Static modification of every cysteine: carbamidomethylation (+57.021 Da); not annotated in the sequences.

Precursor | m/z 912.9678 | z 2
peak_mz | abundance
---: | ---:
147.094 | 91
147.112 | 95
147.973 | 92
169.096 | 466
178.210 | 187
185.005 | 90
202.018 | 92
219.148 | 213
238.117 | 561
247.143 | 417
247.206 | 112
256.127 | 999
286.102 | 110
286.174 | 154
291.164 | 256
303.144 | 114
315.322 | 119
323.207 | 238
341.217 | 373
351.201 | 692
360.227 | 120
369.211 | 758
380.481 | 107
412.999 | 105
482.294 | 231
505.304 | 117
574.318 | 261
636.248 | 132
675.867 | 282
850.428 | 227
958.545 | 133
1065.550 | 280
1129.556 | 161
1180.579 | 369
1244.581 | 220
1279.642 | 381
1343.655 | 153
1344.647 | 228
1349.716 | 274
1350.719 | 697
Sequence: (+26)-AASILVDSKFESIM(ox)GSK (0.85)
Modifications: an acetaldehyde adduct on the N-terminus and oxidation on M14
Theoretical neutral mass: 1823.9339 Da
Explained intensity: 63%
Cleavages seen: 8 of 16
Protein: Uncharacterized protein (Fjoh_1080, A5FL04)
Location: 59-75
Protein's organism: Flavobacterium johnsoniae
Measured neutral mass: 1823.921 Da
Stretches of unproven order: A1-A2, S8-M14, G15-S16
Peak labels: y1 at 147.112 | b2 at 169.096 | b3-18 at 238.117 | b3 at 256.127 | y3 at 291.164 | a4 at 341.217 | b4-18 at 351.201 | b4 at 369.211 | b5 at 482.294 | y6-64 at 574.318 | y8-64 at 850.428 | y10-64 at 1065.550 | y10 at 1129.556 | y11-64 at 1180.579 | y11 at 1244.581 | y12-64 at 1279.642 | y12 at 1343.655 | y12 13C at 1344.647

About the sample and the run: The biological material was derived from Flavobacterium johnsoniae UW101. Sample details: strain: UW101; material: soluble fraction; extract: SDS-PAGE gel bands, trypsin digest. The proteins had been digested by trypsin. Acquisition was done on Orbitrap Fusion Lumos.